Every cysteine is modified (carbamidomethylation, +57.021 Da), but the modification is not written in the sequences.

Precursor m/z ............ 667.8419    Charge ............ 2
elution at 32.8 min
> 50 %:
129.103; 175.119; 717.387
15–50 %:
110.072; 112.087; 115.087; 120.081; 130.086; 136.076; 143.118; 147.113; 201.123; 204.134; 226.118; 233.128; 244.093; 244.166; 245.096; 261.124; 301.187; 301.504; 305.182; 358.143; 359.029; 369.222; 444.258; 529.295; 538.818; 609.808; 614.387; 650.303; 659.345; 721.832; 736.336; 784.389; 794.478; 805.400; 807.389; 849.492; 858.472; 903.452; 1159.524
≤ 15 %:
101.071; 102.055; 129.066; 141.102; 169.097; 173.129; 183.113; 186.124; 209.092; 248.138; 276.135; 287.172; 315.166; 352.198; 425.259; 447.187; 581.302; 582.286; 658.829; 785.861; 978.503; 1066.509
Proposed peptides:
1. EVM(ox)TPM(ox)PLVTGK (strong)
PTMs: oxidation on M3 and oxidation on M6 | Chemical formula: C57H99N13O19S2 | Calculated monoisotopic mass: 1333.6622 Da | Explained intensity: 26% | Bonds covered: 5 of 11 | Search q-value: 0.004 | Protein: Inosine-5'-monophosphate dehydrogenase (guaB, A0ABY6IA49) | Position in protein: 158-169 | Measured neutral mass: 1333.669 Da | Order taken from the database: E1-T4, P5-M6, P7-V9
Ions assigned: 129.103 y1-H2O, 305.182 y3, 358.143 b3-H2O, 147.113 y1, 614.387 y6, 204.134 y2, 201.123 a2, 858.472 y8, 130.086 y1-NH3, 794.478 y8-CH4SO, 287.172 y3-H2O, 102.055 a1, 658.829 prec-H2O 2+, 186.124 y2-H2O

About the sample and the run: Taxon: Streptomyces peucetius subsp. caesius. Proteins were digested with trypsin. Run on Q Exactive HF, fragmented with HCD.